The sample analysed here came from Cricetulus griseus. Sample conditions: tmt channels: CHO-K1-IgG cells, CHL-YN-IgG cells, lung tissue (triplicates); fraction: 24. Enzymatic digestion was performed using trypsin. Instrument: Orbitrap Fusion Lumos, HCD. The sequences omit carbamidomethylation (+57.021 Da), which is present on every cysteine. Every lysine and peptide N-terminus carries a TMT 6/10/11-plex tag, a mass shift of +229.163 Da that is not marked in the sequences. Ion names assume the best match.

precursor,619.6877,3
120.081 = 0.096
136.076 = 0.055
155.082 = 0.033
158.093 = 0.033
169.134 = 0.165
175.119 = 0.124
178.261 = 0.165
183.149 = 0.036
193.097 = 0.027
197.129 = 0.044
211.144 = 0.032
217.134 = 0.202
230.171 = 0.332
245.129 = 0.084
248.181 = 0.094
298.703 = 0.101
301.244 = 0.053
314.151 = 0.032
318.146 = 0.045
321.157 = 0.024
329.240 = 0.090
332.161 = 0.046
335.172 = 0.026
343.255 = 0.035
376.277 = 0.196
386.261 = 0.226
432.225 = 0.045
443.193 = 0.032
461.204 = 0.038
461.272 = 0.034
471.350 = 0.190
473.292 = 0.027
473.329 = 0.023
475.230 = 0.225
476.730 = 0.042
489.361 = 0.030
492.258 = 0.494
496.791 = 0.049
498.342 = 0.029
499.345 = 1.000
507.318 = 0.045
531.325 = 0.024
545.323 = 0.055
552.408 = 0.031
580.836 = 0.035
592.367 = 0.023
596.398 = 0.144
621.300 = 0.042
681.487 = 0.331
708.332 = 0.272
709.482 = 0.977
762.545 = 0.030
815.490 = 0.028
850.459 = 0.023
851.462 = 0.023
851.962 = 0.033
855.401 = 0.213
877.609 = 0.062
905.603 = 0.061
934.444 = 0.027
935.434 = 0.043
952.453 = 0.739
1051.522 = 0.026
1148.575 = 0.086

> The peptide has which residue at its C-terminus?
Residue: arginine (R).

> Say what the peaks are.
- 175.12: y1
- 492.26: y4
- 621.30: y5
- 708.33: y6
- 855.40: y7
- 952.45: y8
- 476.73: y8++
- 1051.52: y9
- 1148.58: y10
- 329.24: b1
- 386.26: b2
- 499.35: b3
- 596.40: b4
- 709.48: b5
- 905.60: b7
- 158.09: y1-NH3
- 321.16: y2-NH3
- 475.23: y4-NH3
- 934.44: y8-H2O
- 935.43: y8-NH3
- 301.24: a1
- 471.35: a3
- 681.49: a5
- 877.61: a7
- 155.08: internal PG
- 169.13: internal PV-CO
- 183.15: internal LP-CO
- 197.13: internal PV
- 211.14: internal LP
- 217.13: internal PF-CO
- 245.13: internal PF
- 314.15: internal PFS-H2O
- 318.15: internal PGY
- 332.16: internal PFS
- 461.20: internal PFSE
- 120.08: immonium F
- 136.08: immonium Y
- 230.17: cleaved tag

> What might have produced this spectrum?
VGLPLPVPFSEPGYR (almost certain)